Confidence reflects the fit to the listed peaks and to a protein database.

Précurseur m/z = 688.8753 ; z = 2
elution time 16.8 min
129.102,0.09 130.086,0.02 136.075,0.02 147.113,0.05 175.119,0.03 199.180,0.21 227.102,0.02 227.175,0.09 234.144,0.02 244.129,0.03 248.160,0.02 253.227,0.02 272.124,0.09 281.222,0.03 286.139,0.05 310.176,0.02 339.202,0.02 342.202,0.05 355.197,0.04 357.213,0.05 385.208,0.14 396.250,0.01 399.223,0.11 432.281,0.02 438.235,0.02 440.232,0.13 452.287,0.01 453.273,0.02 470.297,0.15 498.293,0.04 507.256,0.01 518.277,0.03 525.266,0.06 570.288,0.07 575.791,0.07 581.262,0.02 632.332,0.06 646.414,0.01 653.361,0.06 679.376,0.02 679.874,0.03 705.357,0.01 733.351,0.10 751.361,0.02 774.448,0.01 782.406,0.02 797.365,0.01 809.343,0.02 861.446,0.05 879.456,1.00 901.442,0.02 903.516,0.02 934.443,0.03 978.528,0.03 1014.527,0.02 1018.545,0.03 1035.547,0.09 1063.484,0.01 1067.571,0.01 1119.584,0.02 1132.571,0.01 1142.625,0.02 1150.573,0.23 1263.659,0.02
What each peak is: 147.113 [y1 +K], 310.176 [y2 +Y], 438.235 [y4 +GA], 525.266 [y5 +S], 653.361 [y6 +K], 782.406 [y7 +E], 879.456 [y8 +P], 440.232 [y8(2+)], 978.528 [y9 +V], 1035.547 [y10 +G], 518.277 [y10(2+)], 1150.573 [y11 +D], 575.791 [y11(2+)], 1263.659 [y12 +L], 632.332 [y12(2+)], 227.175 [b2 +LL], 342.202 [b3 +D], 399.223 [b4 +G], 498.293 [b5 +V], 1067.571 [b11], 129.102 [y1-H2O], 130.086 [y1-NH3], 507.256 [y5-H2O], 861.446 [y8-H2O], 1132.571 [y11-H2O], 199.180 [a2], 470.297 [a5], 679.874 [prec-H2O(2+)], 227.102 [int PE], 272.124 [int DGV], 286.139 [int LDG], 355.197 [int PEK], 385.208 [int LDGV], 570.288 [int PEKSGA], 136.075 [Imm-Y]
Candidate peptides:
#1 LLDGVPEKSGAYK 99%
Mods: none | Elemental formula: C62H101N15O20 | Matched intensity: 82% | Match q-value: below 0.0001 | Source protein: Hyalurononglucosaminidase (Amuc_0052, B2ULA9) | Protein's organism: Akkermansia muciniphila | Order taken from the database: G10-A11
Likely co-fragmented peptide: SGNTDEQTIALTK (2+), giving 248.160 [y2], 432.281 [y4], 646.414 [y6], 903.516 [y8], 1018.545 [y9], 1119.584 [y10]

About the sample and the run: The sample derives from Akkermansia muciniphila ATCC BAA-835. Conditions of this sample: strain: MucT (ATCC BAA-835); material: cells; medium: basal medium; treatment: vehicle control; time: 21 h. The peptides come from proteins digested with trypsin. Instrument: Orbitrap Exploris 480 (fragmentation by HCD).